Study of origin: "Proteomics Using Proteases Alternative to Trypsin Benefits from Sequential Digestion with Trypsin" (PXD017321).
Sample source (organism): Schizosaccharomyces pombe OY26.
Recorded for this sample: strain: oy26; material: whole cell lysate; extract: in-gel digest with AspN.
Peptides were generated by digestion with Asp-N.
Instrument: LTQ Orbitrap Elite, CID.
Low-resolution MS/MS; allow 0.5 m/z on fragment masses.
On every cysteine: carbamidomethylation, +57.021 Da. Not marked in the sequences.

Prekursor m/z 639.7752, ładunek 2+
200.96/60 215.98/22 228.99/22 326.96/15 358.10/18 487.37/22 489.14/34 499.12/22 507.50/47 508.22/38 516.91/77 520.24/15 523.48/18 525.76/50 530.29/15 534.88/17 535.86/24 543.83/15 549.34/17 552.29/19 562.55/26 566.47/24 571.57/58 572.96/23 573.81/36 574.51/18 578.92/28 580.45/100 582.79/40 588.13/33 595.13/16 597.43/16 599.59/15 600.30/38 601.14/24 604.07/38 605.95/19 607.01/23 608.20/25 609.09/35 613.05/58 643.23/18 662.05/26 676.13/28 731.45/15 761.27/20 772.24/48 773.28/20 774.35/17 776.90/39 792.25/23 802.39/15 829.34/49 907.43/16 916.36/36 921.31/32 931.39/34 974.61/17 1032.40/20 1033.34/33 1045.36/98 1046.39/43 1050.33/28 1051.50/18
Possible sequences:
#1 DIEEREGSENT, confident, 99%
Formula: C49H79N15O25 | Theoretical neutral mass: 1277.5372 Da | Error: -1.0 ppm | Share of listed intensity explained: 30% | Cleavages seen: 8 of 10 | Neutral mass: 1277.536 Da | Order taken from the database: D1-I2, N10-T11
Interpreted peaks:
200.96/60(a2) 215.98/22(none) 228.99/22(b2) 326.96/15(none) 358.10/18(b3) 487.37/22(none) 489.14/34(none) 499.12/22(none) 507.50/47(none) 508.22/38(none) 516.91/77(none) 520.24/15(none) 523.48/18(none) 525.76/50(y9 2+) 530.29/15(none) 534.88/17(none) 535.86/24(none) 543.83/15(none) 549.34/17(none) 552.29/19(none) 562.55/26(none) 566.47/24(none) 571.57/58(none) 572.96/23(none) 573.81/36(none) 574.51/18(none) 578.92/28(none) 580.45/100(none) 582.79/40(none) 588.13/33(none) 595.13/16(none) 597.43/16(none) 599.59/15(none) 600.30/38(none) 601.14/24(none) 604.07/38(none) 605.95/19(none) 607.01/23(none) 608.20/25(none) 609.09/35(none) 613.05/58(none) 643.23/18(b5) 662.05/26(none) 676.13/28(none) 731.45/15(none) 761.27/20(none) 772.24/48(b6) 773.28/20(b6 M+1) 774.35/17(none) 776.90/39(none) 792.25/23(y7) 802.39/15(none) 829.34/49(b7) 907.43/16(none) 916.36/36(b8) 921.31/32(y8) 931.39/34(none) 974.61/17(none) 1032.40/20(y9-H2O) 1033.34/33(none) 1045.36/98(b9) 1046.39/43(b9 M+1) 1050.33/28(y9) 1051.50/18(y9 M+1)